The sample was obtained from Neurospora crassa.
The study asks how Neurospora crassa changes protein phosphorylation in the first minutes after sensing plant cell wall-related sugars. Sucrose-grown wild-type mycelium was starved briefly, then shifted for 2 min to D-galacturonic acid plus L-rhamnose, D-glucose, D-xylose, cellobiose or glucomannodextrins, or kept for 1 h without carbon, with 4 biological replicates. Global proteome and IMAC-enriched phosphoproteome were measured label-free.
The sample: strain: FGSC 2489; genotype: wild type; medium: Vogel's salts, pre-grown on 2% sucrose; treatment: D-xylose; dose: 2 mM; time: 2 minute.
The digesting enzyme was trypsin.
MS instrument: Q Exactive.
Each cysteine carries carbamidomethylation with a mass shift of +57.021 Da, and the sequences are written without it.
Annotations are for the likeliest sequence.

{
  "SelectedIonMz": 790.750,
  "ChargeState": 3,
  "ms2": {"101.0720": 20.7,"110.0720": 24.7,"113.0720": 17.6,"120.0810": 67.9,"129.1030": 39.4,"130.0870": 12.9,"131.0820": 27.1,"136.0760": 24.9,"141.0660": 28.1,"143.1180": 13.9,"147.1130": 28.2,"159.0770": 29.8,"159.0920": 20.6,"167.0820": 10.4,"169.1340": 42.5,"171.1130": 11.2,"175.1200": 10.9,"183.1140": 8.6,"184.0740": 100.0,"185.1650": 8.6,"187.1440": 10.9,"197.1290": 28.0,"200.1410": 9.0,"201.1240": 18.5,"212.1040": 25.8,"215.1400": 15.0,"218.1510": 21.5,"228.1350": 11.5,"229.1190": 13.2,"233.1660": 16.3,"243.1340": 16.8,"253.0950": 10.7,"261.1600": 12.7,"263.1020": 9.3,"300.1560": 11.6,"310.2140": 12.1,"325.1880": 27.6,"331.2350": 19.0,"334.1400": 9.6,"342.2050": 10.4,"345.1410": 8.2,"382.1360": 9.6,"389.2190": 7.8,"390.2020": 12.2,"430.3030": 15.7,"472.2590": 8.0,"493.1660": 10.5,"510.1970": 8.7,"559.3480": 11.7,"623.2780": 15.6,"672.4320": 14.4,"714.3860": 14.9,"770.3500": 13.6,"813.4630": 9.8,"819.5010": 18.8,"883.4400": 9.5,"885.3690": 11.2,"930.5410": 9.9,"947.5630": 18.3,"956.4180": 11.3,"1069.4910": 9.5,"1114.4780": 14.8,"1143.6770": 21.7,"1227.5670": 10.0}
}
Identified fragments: 147.11 = y(1), 218.15 = y(2), 331.24 = y(3), 430.30 = y(4), 559.35 = y(5), 672.43 = y(6), 819.50 = y(7), 947.56 = y(8), 1143.68 = y(10), 714.39 = y(18)^3, 159.08 = b(2), 345.14 = b(4), 1114.48 = b(10), 1227.57 = b(11), 129.10 = y(1)-H2O, 130.09 = y(1)-NH3, 200.14 = y(2)-H2O, 201.12 = y(2)-NH3, 930.54 = y(8)-NH3, 141.07 = b(2)-H2O, 212.10 = b(3)-H2O, 131.08 = a(2), 310.21 = internal IPV, 325.19 = internal PVQ, 334.14 = internal ADF, 342.21 = internal LEV, 382.14 = internal EHD, 389.22 = internal FLQ, 390.20 = internal FLE, 472.26 = internal PVQF, 510.20 = internal QEHD, 101.07 = Q immonium, 110.07 = H immonium, 120.08 = F immonium
Sequence: GTADFLQEHDIPVQFLEVLAK
How sure: firm, 99%
Mods: none
Calculated mass: 2369.2267 Da
Protein's organism: Neurospora crassa
Neutral mass: 2369.228 Da
Cleavage: one end was not made by the enzyme
Residues the ladder does not order: G1-T2, F5-D10, P12-V13